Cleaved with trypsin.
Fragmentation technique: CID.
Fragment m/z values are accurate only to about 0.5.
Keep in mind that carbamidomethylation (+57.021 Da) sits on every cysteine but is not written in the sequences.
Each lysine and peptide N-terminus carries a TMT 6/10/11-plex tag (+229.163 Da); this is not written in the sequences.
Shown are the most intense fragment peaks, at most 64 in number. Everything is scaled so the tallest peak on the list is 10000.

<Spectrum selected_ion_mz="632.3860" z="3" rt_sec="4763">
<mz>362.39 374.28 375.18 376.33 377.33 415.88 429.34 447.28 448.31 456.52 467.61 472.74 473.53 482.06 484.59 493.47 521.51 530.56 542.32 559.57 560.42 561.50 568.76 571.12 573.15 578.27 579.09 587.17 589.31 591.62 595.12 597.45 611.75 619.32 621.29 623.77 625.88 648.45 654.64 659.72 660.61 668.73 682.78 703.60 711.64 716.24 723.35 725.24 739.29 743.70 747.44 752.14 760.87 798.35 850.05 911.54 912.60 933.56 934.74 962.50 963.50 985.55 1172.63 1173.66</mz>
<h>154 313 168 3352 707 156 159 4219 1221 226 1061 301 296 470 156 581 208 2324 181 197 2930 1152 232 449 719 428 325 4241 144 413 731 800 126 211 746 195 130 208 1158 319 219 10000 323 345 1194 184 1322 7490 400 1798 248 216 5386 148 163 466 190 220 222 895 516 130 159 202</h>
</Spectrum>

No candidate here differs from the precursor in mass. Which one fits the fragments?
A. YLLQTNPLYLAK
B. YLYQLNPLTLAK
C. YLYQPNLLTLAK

A

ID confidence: 99%
Annotated peaks:
376.33 → y1
377.33 → y1 13C
447.28 → y2
448.31 → y2 13C
467.61 → y6++
530.56 → b7++
560.42 → y3
561.50 → y3 13C
587.17 → b8++
619.32 → b3
668.73 → b9++
723.35 → y4
725.24 → b10++
747.44 → b4
760.87 → b11++
933.56 → y6
962.50 → b6
963.50 → b6 13C
1172.63 → b8